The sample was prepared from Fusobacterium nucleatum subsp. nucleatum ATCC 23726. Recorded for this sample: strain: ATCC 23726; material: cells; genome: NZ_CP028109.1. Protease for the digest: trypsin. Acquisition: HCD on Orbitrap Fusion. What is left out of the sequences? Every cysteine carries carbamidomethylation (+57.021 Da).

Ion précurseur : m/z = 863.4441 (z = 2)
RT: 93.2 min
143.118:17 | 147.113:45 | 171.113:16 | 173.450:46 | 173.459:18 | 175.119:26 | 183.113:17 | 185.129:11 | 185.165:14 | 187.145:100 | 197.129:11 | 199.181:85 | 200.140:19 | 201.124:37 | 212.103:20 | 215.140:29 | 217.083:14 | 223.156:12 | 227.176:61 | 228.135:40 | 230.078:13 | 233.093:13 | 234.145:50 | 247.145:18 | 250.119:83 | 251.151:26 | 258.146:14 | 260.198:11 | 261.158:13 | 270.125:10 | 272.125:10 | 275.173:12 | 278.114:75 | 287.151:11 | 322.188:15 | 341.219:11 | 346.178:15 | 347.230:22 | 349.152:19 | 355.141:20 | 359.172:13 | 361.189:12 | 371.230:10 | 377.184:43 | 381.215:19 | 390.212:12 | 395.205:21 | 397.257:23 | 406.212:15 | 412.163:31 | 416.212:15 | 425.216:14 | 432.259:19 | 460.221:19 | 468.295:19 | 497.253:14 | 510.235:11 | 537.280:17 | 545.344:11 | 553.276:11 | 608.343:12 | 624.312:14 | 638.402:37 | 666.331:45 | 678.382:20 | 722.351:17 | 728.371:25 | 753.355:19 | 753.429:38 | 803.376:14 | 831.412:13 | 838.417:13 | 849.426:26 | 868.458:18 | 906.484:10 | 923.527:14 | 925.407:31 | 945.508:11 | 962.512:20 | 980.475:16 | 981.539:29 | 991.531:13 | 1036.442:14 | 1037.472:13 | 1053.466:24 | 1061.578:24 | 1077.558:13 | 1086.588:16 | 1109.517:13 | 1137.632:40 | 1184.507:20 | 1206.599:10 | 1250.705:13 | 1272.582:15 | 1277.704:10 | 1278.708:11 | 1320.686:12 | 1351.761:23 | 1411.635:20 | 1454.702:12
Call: IIINYENEENLFSK
Est. probability: 0.90
Runners-up: none in contention
PTMs: none | Elemental formula: C78H120N18O26 | Calculated mass: 1724.8621 Da | Error: +6.7 ppm | Share of listed intensity explained: 14% | From protein: Capsule polysaccharide biosynthesis protein (HMPREF0397_1949, D5RFG4) | Residues: 16-29 | Observed mass: 1724.874 Da | Order taken from the database: I3-N4, N7-E9, N10-L11
Annotation:
147.113 → y1
234.145 → y2
381.215 → y3
608.343 → y5
980.475 → y8
1109.517 → y9
1272.582 → y10
227.176 → b2
199.181 → a2